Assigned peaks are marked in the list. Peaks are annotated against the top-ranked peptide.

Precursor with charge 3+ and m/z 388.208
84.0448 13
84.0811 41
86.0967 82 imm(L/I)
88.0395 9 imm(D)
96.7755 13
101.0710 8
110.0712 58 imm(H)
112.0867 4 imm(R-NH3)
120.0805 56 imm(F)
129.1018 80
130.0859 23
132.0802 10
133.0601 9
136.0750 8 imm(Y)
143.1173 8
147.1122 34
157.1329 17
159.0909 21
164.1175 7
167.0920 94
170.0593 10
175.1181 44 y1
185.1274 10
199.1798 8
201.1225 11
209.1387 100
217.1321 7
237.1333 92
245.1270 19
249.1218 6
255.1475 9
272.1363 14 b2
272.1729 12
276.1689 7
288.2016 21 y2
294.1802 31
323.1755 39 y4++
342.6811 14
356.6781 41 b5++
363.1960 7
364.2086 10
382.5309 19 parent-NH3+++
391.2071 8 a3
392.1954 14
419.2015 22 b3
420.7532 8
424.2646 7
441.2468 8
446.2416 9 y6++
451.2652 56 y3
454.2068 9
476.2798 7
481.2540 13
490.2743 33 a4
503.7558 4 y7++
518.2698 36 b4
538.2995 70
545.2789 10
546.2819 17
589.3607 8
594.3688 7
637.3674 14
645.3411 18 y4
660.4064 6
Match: RDFVH(cam)YLR
Reliability: probable, 90%
Share of listed intensity explained: 38%
Cleavages seen: 7 of 7
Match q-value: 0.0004
Observed mass: 1161.602 Da

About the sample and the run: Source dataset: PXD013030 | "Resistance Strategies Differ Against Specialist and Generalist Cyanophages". Sample details: organism: Synechococcus; treatment: cyanophage infection. Protease for the digest: trypsin. The peptide ions were fragmented by HCD; the mass spectrometer was Q Exactive.